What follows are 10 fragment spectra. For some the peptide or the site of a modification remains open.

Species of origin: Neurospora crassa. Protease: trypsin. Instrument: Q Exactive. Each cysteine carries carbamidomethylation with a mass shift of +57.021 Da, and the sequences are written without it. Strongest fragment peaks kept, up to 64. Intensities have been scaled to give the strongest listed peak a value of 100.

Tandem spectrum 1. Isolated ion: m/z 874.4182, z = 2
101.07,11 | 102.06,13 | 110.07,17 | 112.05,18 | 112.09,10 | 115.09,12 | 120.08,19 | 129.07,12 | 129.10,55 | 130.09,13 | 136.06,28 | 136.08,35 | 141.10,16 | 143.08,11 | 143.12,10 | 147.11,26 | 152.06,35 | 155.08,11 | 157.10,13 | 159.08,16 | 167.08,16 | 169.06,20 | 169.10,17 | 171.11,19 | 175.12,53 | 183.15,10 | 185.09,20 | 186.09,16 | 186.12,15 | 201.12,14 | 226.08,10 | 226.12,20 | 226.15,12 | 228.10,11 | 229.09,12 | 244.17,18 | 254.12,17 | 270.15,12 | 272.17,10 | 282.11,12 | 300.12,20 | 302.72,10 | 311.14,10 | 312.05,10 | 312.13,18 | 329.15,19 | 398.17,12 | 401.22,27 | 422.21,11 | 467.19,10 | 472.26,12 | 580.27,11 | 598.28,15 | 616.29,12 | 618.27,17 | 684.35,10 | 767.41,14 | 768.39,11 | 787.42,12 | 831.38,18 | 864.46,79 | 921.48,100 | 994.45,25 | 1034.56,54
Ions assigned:
175.12 → y1 +R
401.22 → y3 +PE
472.26 → y4 +A
767.41 → y7 +PPT
864.46 → y8 +P
921.48 → y9 +G
1034.56 → y10 +L
159.08 → b2 +SA
228.10 → b3-18
329.15 → b4-18
616.29 → b7-98
270.15 → internal PTA
102.06 → immonium E
112.09 → immonium R-17
What it could be:
#1 SASTS(ph)SILGPPPTAPER, probability 0.30
#2 SAS(ph)TSSILGPPPTAPER, probability 0.25
#3 SASTSS(ph)ILGPPPTAPER, probability 0.20
#4 SAST(ph)SSILGPPPTAPER, probability 0.20
Protein: Ubiquitin carboxyl-terminal hydrolase (NCU08378, V5IQ34) | Residues: 809-825 | Measured neutral mass: 1746.822 Da

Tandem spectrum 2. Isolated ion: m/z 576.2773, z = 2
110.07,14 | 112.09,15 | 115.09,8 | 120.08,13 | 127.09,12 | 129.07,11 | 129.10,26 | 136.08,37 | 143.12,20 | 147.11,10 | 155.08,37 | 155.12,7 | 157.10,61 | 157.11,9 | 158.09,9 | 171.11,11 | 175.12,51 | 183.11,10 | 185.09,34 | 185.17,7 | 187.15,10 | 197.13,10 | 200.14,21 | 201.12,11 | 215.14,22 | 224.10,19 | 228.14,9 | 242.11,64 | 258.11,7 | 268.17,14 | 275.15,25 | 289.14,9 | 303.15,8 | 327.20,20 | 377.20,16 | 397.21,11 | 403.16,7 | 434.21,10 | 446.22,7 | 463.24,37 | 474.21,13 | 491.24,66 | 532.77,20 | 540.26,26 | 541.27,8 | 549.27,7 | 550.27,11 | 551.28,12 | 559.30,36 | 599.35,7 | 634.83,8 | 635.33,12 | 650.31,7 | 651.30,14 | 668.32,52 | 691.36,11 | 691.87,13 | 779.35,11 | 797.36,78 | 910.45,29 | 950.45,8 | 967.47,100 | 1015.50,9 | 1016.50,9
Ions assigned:
175.12 → y1 +R
377.20 → y3 +AM
540.26 → y4 +Y
668.32 → y5 +Q
797.36 → y6 +E
910.45 → y7 +L
967.47 → y8 +G
532.77 → y9(2+) +P
185.09 → b2 +SP
242.11 → b3 +G
157.11 → y1-18
158.09 → y1-17
289.14 → y2-17
651.30 → y5-17
779.35 → y6-18
950.45 → y8-17
224.10 → b3-18
157.10 → a2
127.09 → internal PG-28
143.12 → internal GL-28
155.08 → internal PG
171.11 → internal GL
258.11 → internal EQ
268.17 → internal PGL
397.21 → internal PGLE
112.09 → immonium R-17
136.08 → immonium Y
What it could be:
#1 SPGLEQYAMR, probability 0.99
Calculated monoisotopic mass: 1150.5441 Da | Backbone bonds with an ion: 8 of 9 | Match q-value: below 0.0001 | Protein: T-complex protein 1 subunit epsilon (NCU03980, Q7RXK1) | Residues: 445-454 | Measured neutral mass: 1150.540 Da

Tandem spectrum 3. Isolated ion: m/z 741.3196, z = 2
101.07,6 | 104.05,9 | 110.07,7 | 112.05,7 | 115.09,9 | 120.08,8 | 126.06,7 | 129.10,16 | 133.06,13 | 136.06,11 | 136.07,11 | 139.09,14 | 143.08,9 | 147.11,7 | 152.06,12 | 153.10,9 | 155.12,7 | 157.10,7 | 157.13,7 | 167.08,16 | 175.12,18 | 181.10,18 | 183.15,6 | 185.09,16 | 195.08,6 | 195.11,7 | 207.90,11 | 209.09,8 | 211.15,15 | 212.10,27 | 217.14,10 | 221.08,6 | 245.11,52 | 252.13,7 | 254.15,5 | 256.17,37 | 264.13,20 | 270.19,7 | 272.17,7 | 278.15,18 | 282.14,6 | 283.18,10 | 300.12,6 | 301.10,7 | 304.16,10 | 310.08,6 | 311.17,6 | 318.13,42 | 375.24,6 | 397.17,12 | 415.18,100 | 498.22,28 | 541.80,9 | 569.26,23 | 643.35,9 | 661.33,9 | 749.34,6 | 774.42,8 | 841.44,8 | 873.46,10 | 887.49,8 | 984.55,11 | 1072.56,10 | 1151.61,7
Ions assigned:
221.08 → y2 +SD
318.13 → y3 +P
415.18 → y4 +P
143.08 → b2 +AA
256.17 → b3 +I
300.12 → y3-18
397.17 → y4-18
498.22 → y5-98
569.26 → y6-98
115.09 → a2
264.13 → internal PPS-18
282.14 → internal PPS
104.05 → immonium M
What it could be:
#1 AAIMNGGSIAT(ph)PPSD, probability 0.90
#2 AAIMNGGS(ph)IATPPSD, probability 0.05
Calculated monoisotopic mass: 1480.6269 Da | Backbone bonds with an ion: 5 of 14 | Protein: Clockswitch protein CSW-1 (crf10-1, Q7S159) | Residues: 997-1011 | Measured neutral mass: 1480.625 Da

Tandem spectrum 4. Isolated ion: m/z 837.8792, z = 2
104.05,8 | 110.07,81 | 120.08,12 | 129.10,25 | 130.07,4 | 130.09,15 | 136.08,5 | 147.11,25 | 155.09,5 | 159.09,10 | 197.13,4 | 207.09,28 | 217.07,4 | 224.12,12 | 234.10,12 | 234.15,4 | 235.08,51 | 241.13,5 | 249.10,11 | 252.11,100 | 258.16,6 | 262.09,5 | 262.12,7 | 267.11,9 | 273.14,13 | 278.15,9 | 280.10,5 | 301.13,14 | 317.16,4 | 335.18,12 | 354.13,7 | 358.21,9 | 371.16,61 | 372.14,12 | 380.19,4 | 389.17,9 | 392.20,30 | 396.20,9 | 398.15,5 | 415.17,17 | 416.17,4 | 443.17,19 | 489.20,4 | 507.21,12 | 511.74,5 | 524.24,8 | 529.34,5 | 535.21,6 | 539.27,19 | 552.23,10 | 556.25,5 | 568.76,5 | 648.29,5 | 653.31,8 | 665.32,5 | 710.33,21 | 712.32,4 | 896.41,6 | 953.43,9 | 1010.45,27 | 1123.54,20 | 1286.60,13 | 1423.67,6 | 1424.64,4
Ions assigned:
147.11 → y1 +K
278.15 → y2 +M
335.18 → y3 +G
392.20 → y4 +G
539.27 → y5 +F
653.31 → y6 +N
710.33 → y7 +G
896.41 → y8 +W
953.43 → y9 +G
1010.45 → y10 +G
1123.54 → y11 +L
1286.60 → y12 +Y
1423.67 → y13 +H
252.11 → b2 +HN
389.17 → b3 +H
552.23 → b4 +Y
665.32 → b5 +L
511.74 → b9(2+)
568.76 → b10(2+) +N
129.10 → y1-18
130.09 → y1-17
234.10 → b2-18
235.08 → b2-17
371.16 → b3-18
372.14 → b3-17
535.21 → b4-17
648.29 → b5-17
224.12 → a2
524.24 → a4
262.12 → internal NF
273.14 → internal HY-28
301.13 → internal HY
415.17 → internal NHY
104.05 → immonium M
110.07 → immonium H
120.08 → immonium F
136.08 → immonium Y
159.09 → immonium W
What it could be:
#1 HNHYLGGWGNFGGMK, probability 0.98
Calculated monoisotopic mass: 1673.7521 Da | Backbone bonds with an ion: 13 of 14 | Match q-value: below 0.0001 | Protein: Cytochrome b-c1 complex subunit 8 (qcr8, P48503) | Residues: 19-33 | Measured neutral mass: 1673.744 Da

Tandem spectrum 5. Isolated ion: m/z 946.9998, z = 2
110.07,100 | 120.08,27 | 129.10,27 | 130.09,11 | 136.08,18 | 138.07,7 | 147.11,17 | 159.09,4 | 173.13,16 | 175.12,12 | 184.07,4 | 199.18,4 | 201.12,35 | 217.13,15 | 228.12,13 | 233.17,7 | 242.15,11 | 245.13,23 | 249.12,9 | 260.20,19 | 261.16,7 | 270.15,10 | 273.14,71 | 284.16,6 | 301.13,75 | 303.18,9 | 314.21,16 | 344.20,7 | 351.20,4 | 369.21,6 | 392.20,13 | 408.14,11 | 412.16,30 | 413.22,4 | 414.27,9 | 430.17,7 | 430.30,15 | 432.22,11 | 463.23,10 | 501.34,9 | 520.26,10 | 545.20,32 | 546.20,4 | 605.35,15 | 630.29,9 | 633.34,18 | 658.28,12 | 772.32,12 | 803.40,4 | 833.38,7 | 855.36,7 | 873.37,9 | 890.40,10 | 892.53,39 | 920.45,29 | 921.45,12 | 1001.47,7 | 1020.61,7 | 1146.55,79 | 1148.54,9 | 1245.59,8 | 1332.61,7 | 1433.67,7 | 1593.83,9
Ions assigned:
147.11 → y1 +K
260.20 → y2 +I
430.30 → y4 +GL
501.34 → y5 +A
892.53 → y8 +PFF
301.13 → b2 +HY
430.17 → b3 +E
545.20 → b4 +D
658.28 → b5 +L
772.32 → b6 +N
873.37 → b7 +T
1001.47 → b8 +K
1245.59 → b10 +PF
129.10 → y1-18
130.09 → y1-17
412.16 → b3-18
855.36 → b7-18
273.14 → a2
630.29 → a5
217.13 → internal PF-28
242.15 → internal AGL
245.13 → internal PF
392.20 → internal PFF
408.14 → internal YED
463.23 → internal PFFA
520.26 → internal PFFAG
633.34 → internal PFFAGL
110.07 → immonium H
120.08 → immonium F
136.08 → immonium Y
What it could be:
#1 HYEDLNTKPFFAGLIK, probability 0.99
Calculated monoisotopic mass: 1891.9832 Da | Backbone bonds with an ion: 12 of 15 | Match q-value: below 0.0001 | Protein: Nucleoside diphosphate kinase (ndk-1, Q9UUY8) | Residues: 51-66 | Measured neutral mass: 1891.985 Da

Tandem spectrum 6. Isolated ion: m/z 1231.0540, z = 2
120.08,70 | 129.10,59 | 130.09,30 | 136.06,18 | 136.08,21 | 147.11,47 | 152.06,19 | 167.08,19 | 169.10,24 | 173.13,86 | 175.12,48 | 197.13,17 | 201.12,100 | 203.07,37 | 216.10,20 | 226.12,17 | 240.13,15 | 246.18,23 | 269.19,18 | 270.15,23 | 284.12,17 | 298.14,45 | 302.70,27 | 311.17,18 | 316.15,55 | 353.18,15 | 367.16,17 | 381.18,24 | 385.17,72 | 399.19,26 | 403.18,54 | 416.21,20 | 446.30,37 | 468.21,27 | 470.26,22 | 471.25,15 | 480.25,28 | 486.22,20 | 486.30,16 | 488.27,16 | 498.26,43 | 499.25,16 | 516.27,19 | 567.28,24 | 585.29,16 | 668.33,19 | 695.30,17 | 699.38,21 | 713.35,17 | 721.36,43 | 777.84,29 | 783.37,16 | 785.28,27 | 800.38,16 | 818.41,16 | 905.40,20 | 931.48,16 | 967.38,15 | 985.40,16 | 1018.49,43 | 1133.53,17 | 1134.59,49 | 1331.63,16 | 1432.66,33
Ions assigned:
147.11 → y1 +K
246.18 → y2 +V
446.30 → y4 +SL
721.36 → y6 +CD
201.12 → b2 +TV
316.15 → b3 +D
403.18 → b4 +S
516.27 → b5 +L
931.48 → b9
129.10 → y1-18
130.09 → y1-17
905.40 → y8-98
1018.49 → y9-98
1133.53 → y10-98
1331.63 → y12-98
1432.66 → y13-98
298.14 → b3-18
385.17 → b4-18
498.26 → b5-18
585.29 → b6-18
800.38 → b8-18
173.13 → a2
488.27 → a5
203.07 → internal DS
216.10 → internal TN
416.21 → internal LSTN
What it could be:
#1 TVDSLSTNITTPDLS(ph)DCDSLVK, probability 0.98
Calculated monoisotopic mass: 2460.0979 Da | Backbone bonds with an ion: 9 of 21 | Protein: Uncharacterized protein (NCU09137, Q7S2L2) | Residues: 272-293 | Measured neutral mass: 2460.093 Da

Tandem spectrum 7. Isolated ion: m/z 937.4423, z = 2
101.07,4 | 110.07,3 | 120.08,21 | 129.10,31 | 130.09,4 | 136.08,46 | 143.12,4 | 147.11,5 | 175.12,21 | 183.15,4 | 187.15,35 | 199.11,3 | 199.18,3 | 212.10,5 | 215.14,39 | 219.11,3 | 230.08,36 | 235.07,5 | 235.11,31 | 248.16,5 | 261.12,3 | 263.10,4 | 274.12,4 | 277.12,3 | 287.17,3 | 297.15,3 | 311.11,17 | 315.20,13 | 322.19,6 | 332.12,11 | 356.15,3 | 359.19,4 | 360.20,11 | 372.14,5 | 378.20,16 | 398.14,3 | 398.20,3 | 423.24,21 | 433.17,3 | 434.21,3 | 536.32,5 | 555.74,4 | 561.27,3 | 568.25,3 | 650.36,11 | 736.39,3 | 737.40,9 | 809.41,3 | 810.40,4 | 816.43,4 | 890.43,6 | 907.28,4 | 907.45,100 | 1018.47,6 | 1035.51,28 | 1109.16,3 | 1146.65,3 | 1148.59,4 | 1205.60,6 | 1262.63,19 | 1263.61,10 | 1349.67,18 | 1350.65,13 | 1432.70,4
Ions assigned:
175.12 → y1 +R
322.19 → y2 +F
423.24 → y3 +T
536.32 → y4 +I
650.36 → y5 +N
810.40 → y6 +C
907.45 → y7 +P
1035.51 → y8 +Q
1148.59 → y9 +I
1205.60 → y10 +G
1262.63 → y11 +G
1349.67 → y12 +S
215.14 → b2 +TL
378.20 → b3 +Y
890.43 → y7-17
1018.47 → y8-17
1432.70 → y13-64
360.20 → b3-18
187.15 → a2
235.07 → internal M(ox)S
311.11 → internal YM(ox)
372.14 → internal PCN
398.14 → internal YM(ox)S
101.07 → immonium Q
120.08 → immonium F
136.08 → immonium Y
What it could be:
#1 TLYM(ox)SGGIQPCNITFR, probability 0.90
Calculated monoisotopic mass: 1872.8862 Da | Backbone bonds with an ion: 14 of 15 | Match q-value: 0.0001 | Protein: Pyruvate dehydrogenase E1 component subunit beta (ace-3, Q1K937) | Residues: 149-164 | Measured neutral mass: 1872.870 Da

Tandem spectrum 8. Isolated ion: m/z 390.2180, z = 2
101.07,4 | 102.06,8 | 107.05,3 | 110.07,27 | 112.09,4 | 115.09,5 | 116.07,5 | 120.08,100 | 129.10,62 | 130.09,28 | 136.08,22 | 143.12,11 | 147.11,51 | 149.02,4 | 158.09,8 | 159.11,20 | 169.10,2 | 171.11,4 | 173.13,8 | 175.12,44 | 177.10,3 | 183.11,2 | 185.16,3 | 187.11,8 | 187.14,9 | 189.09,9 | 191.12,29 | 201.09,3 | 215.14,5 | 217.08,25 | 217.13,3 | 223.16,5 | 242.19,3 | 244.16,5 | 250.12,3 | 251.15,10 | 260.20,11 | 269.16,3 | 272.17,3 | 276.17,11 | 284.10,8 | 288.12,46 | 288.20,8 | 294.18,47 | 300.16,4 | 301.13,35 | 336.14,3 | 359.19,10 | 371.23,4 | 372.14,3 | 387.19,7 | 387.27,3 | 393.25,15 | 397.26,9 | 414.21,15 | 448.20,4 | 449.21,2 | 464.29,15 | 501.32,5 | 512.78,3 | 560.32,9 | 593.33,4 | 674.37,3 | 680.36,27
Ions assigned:
147.11 → y1 +K
294.18 → y2 +F
393.25 → y3 +V
464.29 → y4 +A
593.33 → y5 +E
680.36 → y6 +S
187.11 → b2 +VS
387.19 → b4 +EA
129.10 → y1-18
130.09 → y1-17
276.17 → y2-18
169.10 → b2-18
159.11 → a2
359.19 → a4
288.12 → internal SEA
300.16 → internal EAV
102.06 → immonium E
120.08 → immonium F
What it could be:
#1 VSEAVFK, probability 0.99
Calculated monoisotopic mass: 778.4225 Da | Backbone bonds with an ion: 6 of 6 | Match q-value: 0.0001 | Protein: Lysine decarboxylase-like protein (NCU06711, Q1K6Y0) | Residues: 233-239 | Measured neutral mass: 778.421 Da

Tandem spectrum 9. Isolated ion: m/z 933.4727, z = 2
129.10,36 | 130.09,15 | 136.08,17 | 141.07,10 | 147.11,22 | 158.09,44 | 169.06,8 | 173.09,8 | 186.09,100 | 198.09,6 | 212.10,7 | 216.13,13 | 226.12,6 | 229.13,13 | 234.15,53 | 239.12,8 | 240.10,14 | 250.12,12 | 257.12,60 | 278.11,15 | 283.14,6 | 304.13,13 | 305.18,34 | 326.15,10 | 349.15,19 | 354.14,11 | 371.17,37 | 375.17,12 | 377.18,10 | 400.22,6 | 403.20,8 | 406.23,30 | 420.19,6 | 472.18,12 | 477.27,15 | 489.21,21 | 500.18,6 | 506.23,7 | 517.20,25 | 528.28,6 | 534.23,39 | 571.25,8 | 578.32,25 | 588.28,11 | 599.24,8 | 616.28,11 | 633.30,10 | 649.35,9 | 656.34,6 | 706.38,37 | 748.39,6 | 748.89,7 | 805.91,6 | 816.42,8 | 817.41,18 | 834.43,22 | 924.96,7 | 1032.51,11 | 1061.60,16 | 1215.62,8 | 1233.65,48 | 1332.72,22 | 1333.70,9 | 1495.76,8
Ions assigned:
147.11 → y1 +K
234.15 → y2 +S
305.18 → y3 +A
406.23 → y4 +T
477.27 → y5 +A
578.32 → y6 +T
649.35 → y7 +A
706.38 → y8 +G
834.43 → y9 +Q
1061.60 → y11 +KV
1233.65 → y13 +GD
1332.72 → y14 +V
1495.76 → y15 +Y
748.39 → y15(2+)
186.09 → b2 +NA
257.12 → b3 +A
371.17 → b4 +N
534.23 → b5 +Y
633.30 → b6 +V
1032.51 → b10
129.10 → y1-18
130.09 → y1-17
216.13 → y2-18
816.42 → y9-18
817.41 → y9-17
1215.62 → y13-18
169.06 → b2-17
239.12 → b3-18
240.10 → b3-17
354.14 → b4-17
517.20 → b5-17
616.28 → b6-17
158.09 → a2
229.13 → a3
506.23 → a5
924.96 → prec-17(2+)
173.09 → internal AT
250.12 → internal NY-28
278.11 → internal NY
349.15 → internal ANY
377.18 → internal NYV
400.22 → internal VGDK
420.19 → internal AANY
136.08 → immonium Y
748.89 → y15(2+) isotope
What it could be:
#1 NAANYVGDKVQGATATASK, probability 0.99
Calculated monoisotopic mass: 1864.9279 Da | Backbone bonds with an ion: 15 of 18 | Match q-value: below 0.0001 | Protein: Glucose-repressible gene protein (grg-1, P22151) | Residues: 6-24 | Measured neutral mass: 1864.931 Da

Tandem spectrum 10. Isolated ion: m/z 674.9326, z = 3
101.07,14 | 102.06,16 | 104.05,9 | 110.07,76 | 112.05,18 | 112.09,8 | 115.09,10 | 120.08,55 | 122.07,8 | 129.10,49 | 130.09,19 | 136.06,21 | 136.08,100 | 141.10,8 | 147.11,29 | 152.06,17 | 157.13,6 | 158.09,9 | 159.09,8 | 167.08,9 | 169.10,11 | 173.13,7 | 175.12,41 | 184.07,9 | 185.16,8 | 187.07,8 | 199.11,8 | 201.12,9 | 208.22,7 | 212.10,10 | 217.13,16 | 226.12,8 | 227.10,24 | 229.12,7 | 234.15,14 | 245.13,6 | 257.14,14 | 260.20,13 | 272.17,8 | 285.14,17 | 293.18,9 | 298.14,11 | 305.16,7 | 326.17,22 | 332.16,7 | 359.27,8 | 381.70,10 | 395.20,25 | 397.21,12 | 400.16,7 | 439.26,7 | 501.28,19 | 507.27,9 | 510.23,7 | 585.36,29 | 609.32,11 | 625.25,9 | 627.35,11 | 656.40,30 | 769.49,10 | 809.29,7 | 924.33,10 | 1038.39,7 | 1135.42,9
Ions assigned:
175.12 → y1 +R
395.20 → y3 +YG
510.23 → y4 +D
625.25 → y5 +D
285.14 → b2 +HF
400.16 → b3 +D
158.09 → y1-17
809.29 → y7-98
924.33 → y8-98
1038.39 → y9-98
1135.42 → y10-98
609.32 → b5-18
305.16 → b5-18(2+)
257.14 → a2
212.10 → internal PN
110.07 → immonium H
112.09 → immonium R-17
120.08 → immonium F
136.08 → immonium Y
What it could be:
#1 HFDKVYPNDS(ph)DDDYGR, probability 0.95
Calculated monoisotopic mass: 2021.7793 Da | Backbone bonds with an ion: 6 of 15 | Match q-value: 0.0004 | Protein: J domain-containing protein (NCU04145, Q1K7L2) | Residues: 470-485 | Measured neutral mass: 2021.776 Da